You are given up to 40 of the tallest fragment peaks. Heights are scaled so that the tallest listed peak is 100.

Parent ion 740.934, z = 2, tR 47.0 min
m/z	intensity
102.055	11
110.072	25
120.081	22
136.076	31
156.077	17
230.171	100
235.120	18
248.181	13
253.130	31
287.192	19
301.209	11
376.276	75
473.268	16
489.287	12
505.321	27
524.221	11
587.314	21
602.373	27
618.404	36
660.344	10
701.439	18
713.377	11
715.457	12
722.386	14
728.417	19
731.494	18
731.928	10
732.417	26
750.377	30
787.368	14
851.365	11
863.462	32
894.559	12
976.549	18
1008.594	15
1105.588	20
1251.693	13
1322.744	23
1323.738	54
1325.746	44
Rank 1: (tmt)-GWNYILEK(tmt)
Estimated probability: 99%
Formula: C65[13C]8H111N13[15N]2O17; Bonds covered: 7 of 7; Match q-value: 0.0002; Order taken from the database: none
Fragment assignments: y1 = 376.28; y2 = 505.32; y3 = 618.40; y4 = 731.49; y5 = 894.56; y6 = 1008.59; b1 = 287.19; b2 = 473.27; b3 = 587.31; b4 = 750.38; b5 = 863.46; b6 = 976.55; b7 = 1105.59; a4 = 722.39; prec-H2O++ = 731.93; prec-NH3++ = 732.42; immonium E = 102.06; immonium Y = 136.08; tag ion = 230.17

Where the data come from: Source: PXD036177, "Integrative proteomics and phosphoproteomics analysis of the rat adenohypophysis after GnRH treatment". This sample is of Rattus norvegicus origin. The sample: material: adenohypophysis; multiplexed conditions: negative control and GnRH (gonadorelin) treated. Proteins were subjected to digestion with trypsin. Acquisition: HCD on Q Exactive HF.